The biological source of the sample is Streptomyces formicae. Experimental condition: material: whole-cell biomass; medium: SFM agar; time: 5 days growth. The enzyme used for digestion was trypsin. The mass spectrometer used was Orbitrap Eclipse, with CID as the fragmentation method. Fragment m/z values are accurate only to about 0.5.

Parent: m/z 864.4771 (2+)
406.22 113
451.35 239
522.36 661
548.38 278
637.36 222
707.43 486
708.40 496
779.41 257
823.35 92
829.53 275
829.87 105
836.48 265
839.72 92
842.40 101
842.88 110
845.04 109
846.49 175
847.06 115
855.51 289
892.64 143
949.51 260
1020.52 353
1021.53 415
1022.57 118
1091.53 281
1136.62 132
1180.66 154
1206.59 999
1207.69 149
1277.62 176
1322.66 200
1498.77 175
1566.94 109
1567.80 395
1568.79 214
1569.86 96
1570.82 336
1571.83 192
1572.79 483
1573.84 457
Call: (tmtpro)-TWDELAADAK(tmtpro)
Probability: 0.99
Modified residues: a TMTpro tag on the N-terminus and a TMTpro tag on K10 | Molecular formula: C65[13C]14H124N14[15N]4O24 | Calculated mass: 1726.9387 Da | Mass error: +0.6 ppm | Bond coverage: 9 of 9 | Protein match: Putative secreted solute-binding protein (KY5_6176, A0A291QI87) | Measured neutral mass: 1726.940 Da | Order not shown by the fragments: none
Assigned peaks:
b1: 406.22
y1: 451.35
y2: 522.36
y3: 637.36
b3: 707.43
y4: 708.40
y5: 779.41
b4: 836.48
prec-H2O++: 855.51
y6: 892.64
b5: 949.51
b6: 1020.52
y7: 1021.53
y7 isotope: 1022.57
b7: 1091.53
y8: 1136.62
b8: 1206.59
b8 isotope: 1207.69
b9: 1277.62
y9: 1322.66